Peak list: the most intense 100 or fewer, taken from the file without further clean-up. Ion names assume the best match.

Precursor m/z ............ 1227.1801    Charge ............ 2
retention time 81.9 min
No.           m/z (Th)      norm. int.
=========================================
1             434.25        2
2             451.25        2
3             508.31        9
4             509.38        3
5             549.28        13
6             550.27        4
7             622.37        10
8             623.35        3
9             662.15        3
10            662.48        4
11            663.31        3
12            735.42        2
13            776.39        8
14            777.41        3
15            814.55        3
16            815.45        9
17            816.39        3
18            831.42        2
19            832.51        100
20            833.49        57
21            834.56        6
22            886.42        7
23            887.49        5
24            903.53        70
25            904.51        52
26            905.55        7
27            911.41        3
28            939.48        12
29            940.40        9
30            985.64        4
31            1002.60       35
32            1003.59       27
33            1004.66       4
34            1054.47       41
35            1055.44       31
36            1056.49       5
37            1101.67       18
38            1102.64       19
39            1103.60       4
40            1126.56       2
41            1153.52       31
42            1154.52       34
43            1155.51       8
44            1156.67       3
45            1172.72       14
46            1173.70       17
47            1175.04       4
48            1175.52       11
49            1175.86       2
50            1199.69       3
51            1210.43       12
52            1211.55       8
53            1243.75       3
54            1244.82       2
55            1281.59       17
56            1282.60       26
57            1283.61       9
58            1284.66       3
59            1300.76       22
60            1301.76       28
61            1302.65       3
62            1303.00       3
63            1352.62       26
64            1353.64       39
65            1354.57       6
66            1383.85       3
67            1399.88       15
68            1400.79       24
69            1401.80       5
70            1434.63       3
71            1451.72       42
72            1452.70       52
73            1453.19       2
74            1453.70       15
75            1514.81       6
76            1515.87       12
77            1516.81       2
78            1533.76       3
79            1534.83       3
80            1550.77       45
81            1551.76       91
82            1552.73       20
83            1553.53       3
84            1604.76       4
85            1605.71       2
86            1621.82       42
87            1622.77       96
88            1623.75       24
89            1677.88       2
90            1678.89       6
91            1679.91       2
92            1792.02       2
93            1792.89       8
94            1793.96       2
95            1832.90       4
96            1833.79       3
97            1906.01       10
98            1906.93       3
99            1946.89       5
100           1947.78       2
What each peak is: 451.25 [y1], 508.31 [y2], 622.37 [y3], 735.42 [y4], 832.51 [y5], 903.53 [y6], 1002.60 [y7], 1101.67 [y8], 1172.72 [y9], 1243.75 [y10], 1300.76 [y11], 1399.88 [y12], 1514.81 [y13], 1677.88 [y14], 1792.02 [y15], 549.28 [b2], 662.48 [b3], 776.39 [b4], 939.48 [b5], 1054.47 [b6], 1153.52 [b7], 1210.43 [b8], 1281.59 [b9], 1352.62 [b10], 1451.72 [b11], 1550.77 [b12], 1621.82 [b13], 814.55 [y5-H2O], 815.45 [y5-NH3], 886.42 [y6-NH3], 985.64 [y7-NH3], 1434.63 [b11-NH3], 1533.76 [b12-NH3], 1604.76 [b13-NH3], 911.41 [a5], 509.38 [y2 13C], 550.27 [b2 13C], 623.35 [y3 13C], 777.41 [b4 13C], 816.39 [y5-NH3 13C], 833.49 [y5 13C], 887.49 [y6-NH3 13C], 904.51 [y6 13C], 940.40 [b5 13C], 1003.59 [y7 13C], 1055.44 [b6 13C], 1211.55 [b8 13C], 1244.82 [y10 13C], 1534.83 [b12-NH3 13C], 1605.71 [b13-NH3 13C]
Match: (tmtpro)-EDINYDVGAAVVAPLNGK(tmtpro) 99%
Modified residues: a TMTpro tag on the N-terminus and a TMTpro tag on K18; Elemental formula: C97[13C]14H179N23[15N]4O34; Monoisotopic mass: 2452.3459 Da; Intensity explained: 57%; Backbone bonds with an ion: 16 of 17; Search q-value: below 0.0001; Observed mass: 2452.346 Da; Residues the ladder does not order: E1-D2

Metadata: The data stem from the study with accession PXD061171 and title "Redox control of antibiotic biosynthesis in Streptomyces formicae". Taxonomy: Streptomyces formicae. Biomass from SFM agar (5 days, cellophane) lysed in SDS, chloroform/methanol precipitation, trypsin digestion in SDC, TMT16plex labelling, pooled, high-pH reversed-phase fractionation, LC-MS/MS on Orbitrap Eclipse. Recorded for this sample: material: whole-cell biomass; medium: SFM agar; time: 5 days growth. Digestion of the proteins employed trypsin. For these measurements the instrument was Orbitrap Eclipse and fragmentation was done by CID. The fragment scans are low resolution (about ±0.5 m/z).